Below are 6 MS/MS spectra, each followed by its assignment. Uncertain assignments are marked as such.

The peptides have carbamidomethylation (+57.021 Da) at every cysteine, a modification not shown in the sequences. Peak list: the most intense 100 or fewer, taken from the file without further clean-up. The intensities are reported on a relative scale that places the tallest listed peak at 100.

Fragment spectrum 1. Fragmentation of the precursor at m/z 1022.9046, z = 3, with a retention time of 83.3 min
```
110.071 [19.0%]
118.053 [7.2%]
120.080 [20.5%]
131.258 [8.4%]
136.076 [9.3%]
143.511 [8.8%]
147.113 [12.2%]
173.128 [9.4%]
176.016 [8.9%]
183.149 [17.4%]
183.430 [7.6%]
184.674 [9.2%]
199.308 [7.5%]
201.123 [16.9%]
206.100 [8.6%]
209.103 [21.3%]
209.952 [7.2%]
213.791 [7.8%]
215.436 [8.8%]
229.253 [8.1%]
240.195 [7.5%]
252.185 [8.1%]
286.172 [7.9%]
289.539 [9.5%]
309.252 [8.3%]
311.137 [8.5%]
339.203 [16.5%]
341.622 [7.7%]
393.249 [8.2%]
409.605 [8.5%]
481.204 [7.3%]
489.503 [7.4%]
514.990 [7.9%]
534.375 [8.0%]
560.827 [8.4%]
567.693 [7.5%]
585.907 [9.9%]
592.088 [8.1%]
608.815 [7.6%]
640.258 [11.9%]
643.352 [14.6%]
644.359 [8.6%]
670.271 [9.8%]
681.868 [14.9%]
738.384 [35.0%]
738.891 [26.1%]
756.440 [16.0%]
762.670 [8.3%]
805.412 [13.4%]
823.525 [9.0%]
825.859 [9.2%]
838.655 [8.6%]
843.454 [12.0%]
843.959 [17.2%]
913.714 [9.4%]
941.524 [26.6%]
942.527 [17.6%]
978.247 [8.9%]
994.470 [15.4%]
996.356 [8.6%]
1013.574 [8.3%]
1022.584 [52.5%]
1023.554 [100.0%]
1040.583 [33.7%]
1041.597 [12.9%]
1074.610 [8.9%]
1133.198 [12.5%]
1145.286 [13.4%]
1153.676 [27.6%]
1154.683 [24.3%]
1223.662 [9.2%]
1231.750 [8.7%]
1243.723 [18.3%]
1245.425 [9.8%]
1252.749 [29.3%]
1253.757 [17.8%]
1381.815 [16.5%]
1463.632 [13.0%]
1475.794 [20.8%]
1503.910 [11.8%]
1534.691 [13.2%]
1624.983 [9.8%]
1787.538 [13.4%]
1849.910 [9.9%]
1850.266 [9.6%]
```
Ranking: {"HAFEIIHLLTGENPLQVLVNAIINSGPR picked at isotope +1": "90%"}
Peak identities: 738.384: b13++, 1040.583: y10+, 1252.749: y12+, 1153.676: y11+, 941.524: y9+, 738.891: b13++ isotope, 1154.683: y11+ isotope, 209.103: b2+, 1475.794: b13+, 120.080: immonium F, 110.071: immonium H, 1253.757: y12+ isotope, 942.527: y9+ isotope, 843.959: b15++ isotope, 339.203: internal PLQ, 756.440: y7+, 643.352: y6+, 843.454: b15++, 1074.610: b9+, 644.359: y6+ isotope, 1013.574: b18++

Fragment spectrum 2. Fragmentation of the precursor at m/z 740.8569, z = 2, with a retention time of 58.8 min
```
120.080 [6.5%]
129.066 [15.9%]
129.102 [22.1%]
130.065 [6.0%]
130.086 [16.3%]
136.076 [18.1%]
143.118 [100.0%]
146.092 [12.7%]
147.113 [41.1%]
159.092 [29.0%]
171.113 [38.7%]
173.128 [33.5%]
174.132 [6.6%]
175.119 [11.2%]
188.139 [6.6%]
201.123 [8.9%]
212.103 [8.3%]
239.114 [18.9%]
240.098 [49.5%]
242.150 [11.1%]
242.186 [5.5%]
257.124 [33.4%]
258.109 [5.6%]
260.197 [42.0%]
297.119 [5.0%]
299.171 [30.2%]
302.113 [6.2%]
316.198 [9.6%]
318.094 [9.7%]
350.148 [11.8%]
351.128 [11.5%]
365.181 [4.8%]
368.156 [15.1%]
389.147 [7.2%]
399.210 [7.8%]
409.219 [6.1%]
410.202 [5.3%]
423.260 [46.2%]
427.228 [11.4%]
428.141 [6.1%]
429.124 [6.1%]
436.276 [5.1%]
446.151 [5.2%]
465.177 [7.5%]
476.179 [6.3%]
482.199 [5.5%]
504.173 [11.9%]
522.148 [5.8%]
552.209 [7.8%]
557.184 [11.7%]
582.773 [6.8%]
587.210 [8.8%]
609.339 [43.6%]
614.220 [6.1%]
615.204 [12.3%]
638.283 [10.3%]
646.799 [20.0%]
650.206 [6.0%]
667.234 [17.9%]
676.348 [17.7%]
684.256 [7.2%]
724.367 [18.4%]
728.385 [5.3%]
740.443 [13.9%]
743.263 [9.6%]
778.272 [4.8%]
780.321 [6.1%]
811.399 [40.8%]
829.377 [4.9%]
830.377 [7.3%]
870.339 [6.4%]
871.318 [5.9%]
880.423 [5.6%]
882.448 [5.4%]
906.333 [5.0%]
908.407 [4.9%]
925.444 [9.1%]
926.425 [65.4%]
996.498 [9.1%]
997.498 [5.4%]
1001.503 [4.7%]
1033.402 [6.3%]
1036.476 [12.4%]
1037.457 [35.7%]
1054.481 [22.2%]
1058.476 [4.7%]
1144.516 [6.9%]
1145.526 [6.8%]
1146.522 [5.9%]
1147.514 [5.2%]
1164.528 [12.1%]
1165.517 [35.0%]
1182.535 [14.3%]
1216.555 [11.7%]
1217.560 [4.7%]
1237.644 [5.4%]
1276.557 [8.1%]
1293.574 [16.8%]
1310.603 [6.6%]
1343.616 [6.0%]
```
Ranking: {"GLQQQN(deam)SDWYLK": "98%"}
Peak identities: 143.118: a2+, 926.425: y7+, 423.260: y3+, 609.339: y4+, 260.197: y2+, 147.113: y1+, 811.399: y6+, 171.113: b2+, 1037.457: y8-NH3+, 1165.517: y9-NH3+, 257.124: internal QQ, 299.171: b3+, 159.092: immonium W, 1054.481: y8+, 129.102: y1-H2O+, 646.799: y10-H2O++, 724.367: y5+, 136.076: immonium Y, 1293.574: y10-NH3+, 130.086: y1-NH3+, 1182.535: y9+, 1036.476: y8-H2O+, 1164.528: y9-H2O+, 504.173: internal N(deam)SDW, 350.148: internal WY, 427.228: b4+, 242.150: internal LQ, 318.094: internal N(deam)SD, 552.209: internal SDWY, 465.177: internal DWY, 389.147: internal SDW, 582.773: y9-H2O++, 1310.603: y10+, 302.113: internal DW, 409.219: b4-H2O+, 242.186: y2-H2O+, 410.202: b4-NH3+, 446.151: internal QN(deam)SD, 908.407: y7-H2O+

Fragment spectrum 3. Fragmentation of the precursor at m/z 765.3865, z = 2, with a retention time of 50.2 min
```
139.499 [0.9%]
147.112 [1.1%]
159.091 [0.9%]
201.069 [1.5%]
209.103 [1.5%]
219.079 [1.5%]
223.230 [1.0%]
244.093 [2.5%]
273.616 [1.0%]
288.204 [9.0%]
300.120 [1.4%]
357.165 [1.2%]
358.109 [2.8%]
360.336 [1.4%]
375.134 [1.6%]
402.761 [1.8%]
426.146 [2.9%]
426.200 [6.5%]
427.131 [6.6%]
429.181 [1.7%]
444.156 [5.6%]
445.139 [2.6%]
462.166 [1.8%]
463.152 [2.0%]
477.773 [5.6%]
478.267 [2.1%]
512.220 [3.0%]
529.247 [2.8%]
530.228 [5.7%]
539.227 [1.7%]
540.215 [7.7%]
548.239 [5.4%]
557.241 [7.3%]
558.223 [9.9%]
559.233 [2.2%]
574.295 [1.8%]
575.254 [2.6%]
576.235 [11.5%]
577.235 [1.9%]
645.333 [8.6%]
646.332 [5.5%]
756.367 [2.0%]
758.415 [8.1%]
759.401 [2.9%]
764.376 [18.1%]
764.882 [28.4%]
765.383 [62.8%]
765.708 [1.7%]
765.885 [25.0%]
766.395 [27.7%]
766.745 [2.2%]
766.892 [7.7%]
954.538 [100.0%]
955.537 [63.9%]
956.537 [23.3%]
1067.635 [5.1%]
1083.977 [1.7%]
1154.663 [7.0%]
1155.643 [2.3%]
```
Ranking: {"ENMSIPVIANGDIR picked at isotope +1": "70%", "EN(deam)MSIPVIANGDIR": "20%"}
The 1 Da shift has two readings: isotope or deamidation.
Peak identities (best match): 954.538: y9+, 955.537: y9+ isotope, 956.537: y9+ 2nd isotope, 558.223: b5-NH3+, 288.204: y2+, 645.333: y6+, 758.415: y7+, 557.241: b5-H2O+, 1154.663: y11+, 477.773: y9++, 444.156: b4-H2O+, 646.332: y6+ isotope, 358.109: b3-NH3+, 575.254: b5+, 445.139: b4-NH3+, 244.093: b2+, 462.166: b4+, 574.295: y5+, 375.134: b3+, 219.079: internal MS, 201.069: internal MS-H2O

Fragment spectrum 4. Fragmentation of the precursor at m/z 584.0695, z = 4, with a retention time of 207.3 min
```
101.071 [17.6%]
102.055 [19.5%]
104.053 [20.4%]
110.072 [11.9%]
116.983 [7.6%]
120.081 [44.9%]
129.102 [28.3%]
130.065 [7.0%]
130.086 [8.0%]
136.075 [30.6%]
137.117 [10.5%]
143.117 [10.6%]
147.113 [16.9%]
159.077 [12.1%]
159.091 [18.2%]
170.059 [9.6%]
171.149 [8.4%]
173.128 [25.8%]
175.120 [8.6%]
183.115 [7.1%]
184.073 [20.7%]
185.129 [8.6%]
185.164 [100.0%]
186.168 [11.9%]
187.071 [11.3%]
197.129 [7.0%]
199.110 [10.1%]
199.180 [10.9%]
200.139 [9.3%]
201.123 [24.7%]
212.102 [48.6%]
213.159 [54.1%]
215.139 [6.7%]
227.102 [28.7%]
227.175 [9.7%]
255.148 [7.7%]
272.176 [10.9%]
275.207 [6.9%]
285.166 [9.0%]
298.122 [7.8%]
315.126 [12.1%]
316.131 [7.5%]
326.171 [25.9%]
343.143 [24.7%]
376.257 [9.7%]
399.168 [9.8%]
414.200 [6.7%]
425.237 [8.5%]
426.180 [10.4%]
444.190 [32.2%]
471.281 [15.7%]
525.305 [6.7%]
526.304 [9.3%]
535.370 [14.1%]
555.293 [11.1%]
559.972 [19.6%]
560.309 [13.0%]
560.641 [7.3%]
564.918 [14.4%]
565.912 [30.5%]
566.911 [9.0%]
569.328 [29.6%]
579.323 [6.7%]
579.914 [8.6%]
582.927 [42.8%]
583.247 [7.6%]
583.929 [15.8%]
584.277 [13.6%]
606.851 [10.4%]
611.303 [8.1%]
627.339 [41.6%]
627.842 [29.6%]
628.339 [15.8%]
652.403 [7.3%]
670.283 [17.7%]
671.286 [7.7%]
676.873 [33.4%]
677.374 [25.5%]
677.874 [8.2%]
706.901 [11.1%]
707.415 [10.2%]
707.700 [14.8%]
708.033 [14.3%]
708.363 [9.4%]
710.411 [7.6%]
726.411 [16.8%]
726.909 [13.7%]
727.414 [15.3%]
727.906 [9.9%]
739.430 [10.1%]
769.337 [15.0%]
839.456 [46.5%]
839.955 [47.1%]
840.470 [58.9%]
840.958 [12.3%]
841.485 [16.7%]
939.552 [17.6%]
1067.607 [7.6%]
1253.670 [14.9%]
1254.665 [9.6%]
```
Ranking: {"LVPNMTPEVVGEQVTSYLTKK": "99%"}
Peak identities: 185.164: a2+, 213.159: b2+, 839.955: y15++ isotope, 839.456: y15++, 627.339: y11++, 676.873: y12++, 444.190: internal PNMT, 136.075: immonium Y, 627.842: y11++ isotope, 129.102: y1-H2O+, 326.171: internal PEV, 677.374: y12++ isotope, 343.143: internal PNM, 104.053: immonium M, 559.972: y15+++, 102.055: immonium E, 670.283: internal PNMTPE, 939.552: y8+, 101.071: immonium Q, 147.113: y1+, 726.411: y13++, 628.339: y11++ 2nd isotope, 727.414: y13++ 2nd isotope, 1253.670: y11+, 707.700: y19+++, 708.033: y19+++ isotope, 726.909: y13++ isotope, 560.309: y15+++ isotope, 186.168: a2+ isotope, 555.293: b5+, 739.430: y6+, 376.257: y3+, 1254.665: y11+ isotope, 708.363: y19+++ 2nd isotope, 425.237: internal PEVV, 677.874: y12++ 2nd isotope, 611.303: internal PEVVGE, 130.086: y1-NH3+, 671.286: internal PNMTPE isotope, 1067.607: y9+, 560.641: y15+++ 2nd isotope, 652.403: y5+, 275.207: y2+, 414.200: internal VGEQ, 525.305: y9-H2O++

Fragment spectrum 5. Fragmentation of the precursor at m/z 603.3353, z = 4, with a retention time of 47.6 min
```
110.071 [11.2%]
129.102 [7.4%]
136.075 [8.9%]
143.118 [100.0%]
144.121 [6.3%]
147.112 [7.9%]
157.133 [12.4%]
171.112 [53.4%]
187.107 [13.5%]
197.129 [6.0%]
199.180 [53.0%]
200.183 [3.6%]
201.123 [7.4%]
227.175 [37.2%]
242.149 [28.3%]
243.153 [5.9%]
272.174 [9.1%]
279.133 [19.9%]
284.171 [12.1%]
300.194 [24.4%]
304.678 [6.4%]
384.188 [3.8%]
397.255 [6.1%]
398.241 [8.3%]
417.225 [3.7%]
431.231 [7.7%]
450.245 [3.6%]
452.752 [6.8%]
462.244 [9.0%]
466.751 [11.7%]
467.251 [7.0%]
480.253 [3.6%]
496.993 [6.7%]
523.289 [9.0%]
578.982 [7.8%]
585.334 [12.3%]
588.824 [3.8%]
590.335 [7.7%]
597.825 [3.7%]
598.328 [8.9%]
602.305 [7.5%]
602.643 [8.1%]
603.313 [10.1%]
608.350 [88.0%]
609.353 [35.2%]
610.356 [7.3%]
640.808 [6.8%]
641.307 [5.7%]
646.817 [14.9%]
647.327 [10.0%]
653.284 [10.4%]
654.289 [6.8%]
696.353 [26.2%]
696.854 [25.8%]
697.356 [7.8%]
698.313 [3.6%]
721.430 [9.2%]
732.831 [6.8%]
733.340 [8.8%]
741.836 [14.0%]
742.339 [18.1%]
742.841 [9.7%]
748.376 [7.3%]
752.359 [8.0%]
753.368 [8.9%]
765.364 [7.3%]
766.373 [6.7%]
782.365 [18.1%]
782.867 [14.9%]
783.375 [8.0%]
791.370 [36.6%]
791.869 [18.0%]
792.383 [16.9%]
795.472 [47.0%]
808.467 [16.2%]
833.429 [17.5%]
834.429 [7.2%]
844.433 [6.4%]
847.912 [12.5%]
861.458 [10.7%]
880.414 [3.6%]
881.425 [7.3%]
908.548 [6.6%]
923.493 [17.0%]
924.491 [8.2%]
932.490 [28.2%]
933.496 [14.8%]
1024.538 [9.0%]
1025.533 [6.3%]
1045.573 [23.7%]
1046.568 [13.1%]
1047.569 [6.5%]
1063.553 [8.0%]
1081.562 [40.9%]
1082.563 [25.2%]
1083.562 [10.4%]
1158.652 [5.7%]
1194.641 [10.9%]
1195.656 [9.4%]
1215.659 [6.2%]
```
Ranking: {"GLAIQHPGTQVLIGTDSIPNLHK picked at isotope +1": "90%"}
Peak identities: 143.118: a2+, 608.350: y5+, 171.112: b2+, 1081.562: y10+, 609.353: y5+ isotope, 242.149: b3+, 1082.563: y10+ isotope, 923.493: y8+, 808.467: y7+, 284.171: y2+, 110.071: immonium H, 1194.641: y11+, 1083.562: y10+ 2nd isotope, 721.430: y6+, 1024.538: y9+, 462.244: y8++, 598.328: y11++ isotope, 924.491: y8+ isotope, 1063.553: y10-H2O+, 147.112: y1+, 129.102: y1-H2O+, 610.356: y5+ 2nd isotope, 304.678: y5++, 1025.533: y9+ isotope, 144.121: a2+ isotope, 397.255: y3+, 243.153: b3+ isotope, 384.188: internal PGTQ, 588.824: y11-H2O++, 597.825: y11++, 450.245: internal AIQH

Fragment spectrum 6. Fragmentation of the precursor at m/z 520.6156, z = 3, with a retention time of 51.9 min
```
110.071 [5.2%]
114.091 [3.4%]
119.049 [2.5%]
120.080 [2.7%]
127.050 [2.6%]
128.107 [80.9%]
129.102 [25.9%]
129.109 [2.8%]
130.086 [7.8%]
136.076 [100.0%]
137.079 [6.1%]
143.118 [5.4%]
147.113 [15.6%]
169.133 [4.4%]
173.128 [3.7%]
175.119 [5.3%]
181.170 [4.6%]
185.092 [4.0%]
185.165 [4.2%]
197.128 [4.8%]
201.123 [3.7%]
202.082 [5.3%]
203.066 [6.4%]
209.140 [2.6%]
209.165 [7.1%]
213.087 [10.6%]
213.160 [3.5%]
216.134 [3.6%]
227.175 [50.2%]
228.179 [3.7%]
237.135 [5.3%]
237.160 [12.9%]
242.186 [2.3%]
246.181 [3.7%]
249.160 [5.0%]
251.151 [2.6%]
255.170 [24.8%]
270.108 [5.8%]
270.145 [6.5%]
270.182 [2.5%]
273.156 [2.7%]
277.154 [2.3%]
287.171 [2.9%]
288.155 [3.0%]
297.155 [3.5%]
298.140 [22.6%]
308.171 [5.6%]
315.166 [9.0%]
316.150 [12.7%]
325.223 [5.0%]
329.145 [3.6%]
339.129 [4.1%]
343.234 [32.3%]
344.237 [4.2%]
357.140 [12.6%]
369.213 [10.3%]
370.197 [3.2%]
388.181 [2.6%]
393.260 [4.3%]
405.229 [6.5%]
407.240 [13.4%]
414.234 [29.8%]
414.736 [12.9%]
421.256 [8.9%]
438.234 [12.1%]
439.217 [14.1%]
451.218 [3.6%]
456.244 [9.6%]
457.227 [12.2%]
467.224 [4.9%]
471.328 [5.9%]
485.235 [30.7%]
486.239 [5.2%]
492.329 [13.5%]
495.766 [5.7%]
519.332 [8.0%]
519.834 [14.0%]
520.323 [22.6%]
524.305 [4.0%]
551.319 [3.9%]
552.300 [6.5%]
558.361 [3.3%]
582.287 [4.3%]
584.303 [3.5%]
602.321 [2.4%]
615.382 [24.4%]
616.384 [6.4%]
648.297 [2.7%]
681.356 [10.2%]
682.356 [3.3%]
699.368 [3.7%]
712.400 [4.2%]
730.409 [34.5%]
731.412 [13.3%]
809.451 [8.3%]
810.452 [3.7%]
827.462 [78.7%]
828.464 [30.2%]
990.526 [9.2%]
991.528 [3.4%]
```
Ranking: {"(carb)-LVNSLYPDGSKPVK": "90%"}
Peak identities: 136.076: immonium Y, 827.462: y8+, 730.409: y7+, 343.234: y3+, 485.235: internal PDGSK, 828.464: y8+ isotope, 414.234: y8++, 129.102: a1+, 615.382: y6+, 147.113: y1+, 731.412: y7+ isotope, 414.736: y8++ isotope, 357.140: internal PDGS, 213.087: internal PD, 990.526: y9+, 315.166: internal NSL, 809.451: y8-H2O+, 130.086: y1-NH3+, 405.229: y8-H2O++, 616.384: y6+ isotope, 137.079: immonium Y isotope, 471.328: y4+, 270.108: internal PDG, 495.766: y9++, 202.082: internal NS, 486.239: internal PDGSK isotope, 249.160: internal LY-CO, 325.223: y3-H2O+, 197.128: internal PV, 169.133: internal PV-CO, 582.287: internal PDGSKP, 344.237: y3+ isotope, 712.400: y7-H2O+, 185.092: internal PD-CO, 810.452: y8-H2O+ isotope, 173.128: internal SL-CO, 201.123: internal SL, 246.181: y2+, 216.134: internal SK, 297.155: internal NSL-H2O, 991.528: y9+ isotope, 558.361: y5+, 273.156: internal GSK, 388.181: internal DGSK, 277.154: internal LY

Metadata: Species of origin: Homo sapiens. The proteins underwent trypsin digestion. Which fragmentation method? HCD.